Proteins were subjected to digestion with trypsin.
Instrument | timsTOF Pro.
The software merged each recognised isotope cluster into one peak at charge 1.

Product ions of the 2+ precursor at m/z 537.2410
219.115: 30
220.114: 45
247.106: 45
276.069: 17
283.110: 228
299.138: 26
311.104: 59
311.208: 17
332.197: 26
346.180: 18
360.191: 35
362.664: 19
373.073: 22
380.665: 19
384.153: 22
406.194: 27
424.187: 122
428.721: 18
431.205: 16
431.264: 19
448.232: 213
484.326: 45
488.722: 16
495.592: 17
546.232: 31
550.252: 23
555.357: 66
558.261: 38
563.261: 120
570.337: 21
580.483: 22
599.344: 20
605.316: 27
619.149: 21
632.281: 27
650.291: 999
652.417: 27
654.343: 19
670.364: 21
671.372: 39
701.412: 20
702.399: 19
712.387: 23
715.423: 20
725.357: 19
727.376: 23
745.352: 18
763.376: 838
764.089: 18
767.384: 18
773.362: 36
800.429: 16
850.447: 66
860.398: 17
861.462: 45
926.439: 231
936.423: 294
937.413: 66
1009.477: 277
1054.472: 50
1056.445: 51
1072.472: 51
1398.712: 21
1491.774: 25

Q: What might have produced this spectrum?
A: M[+15.9949]YISDC[+57.0215]LR [99%]

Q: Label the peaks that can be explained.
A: 448.232 y3 | 563.261 y4 | 650.291 y5 | 763.376 y6 | 926.439 y7 | 311.104 b2 | 424.187 b3 | 431.205 y3-NH3 | 546.232 y4-NH3 | 632.281 y5-H2O | 247.106 b2-CH4SO | 360.191 b3-CH4SO | 283.110 a2

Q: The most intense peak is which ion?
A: The ion y5 gives the peak at m/z 650.291; it corresponds to the last 5 residues (SDCLR), charge 1+.

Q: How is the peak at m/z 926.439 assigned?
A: Assignment for m/z 926.439: y7, i.e. the last 7 residues (YISDCLR), charge 1+.

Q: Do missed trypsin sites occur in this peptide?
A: The peptide contains none.